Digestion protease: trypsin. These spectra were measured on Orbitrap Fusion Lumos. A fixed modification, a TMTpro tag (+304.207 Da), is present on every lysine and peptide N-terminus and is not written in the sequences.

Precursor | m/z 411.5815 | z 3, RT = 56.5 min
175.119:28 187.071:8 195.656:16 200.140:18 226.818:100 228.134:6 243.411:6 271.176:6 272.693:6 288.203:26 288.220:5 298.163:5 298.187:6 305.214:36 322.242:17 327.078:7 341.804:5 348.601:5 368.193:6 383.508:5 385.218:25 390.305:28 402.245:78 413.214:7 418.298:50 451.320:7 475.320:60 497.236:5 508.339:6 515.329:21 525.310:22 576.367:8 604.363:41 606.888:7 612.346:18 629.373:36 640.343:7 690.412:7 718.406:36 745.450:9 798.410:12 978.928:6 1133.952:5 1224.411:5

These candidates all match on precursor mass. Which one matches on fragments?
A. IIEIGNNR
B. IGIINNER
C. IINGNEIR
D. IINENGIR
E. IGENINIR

E, that is, IGENINIR.

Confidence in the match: 99%
Explained peaks: 402.245: y3, 475.320: b2, 418.298: b1, 604.363: b3, 305.214: tag ion, 629.373: y5, 718.406: b4, 390.305: a1, 175.119: y1, 288.203: y2, 385.218: y3-17, 515.329: y4, 612.346: y5-17, 200.140: internal NI-28, 798.410: y7-17, 576.367: a3, 187.071: internal GE, 690.412: a4, 228.134: internal NI, 271.176: y2-17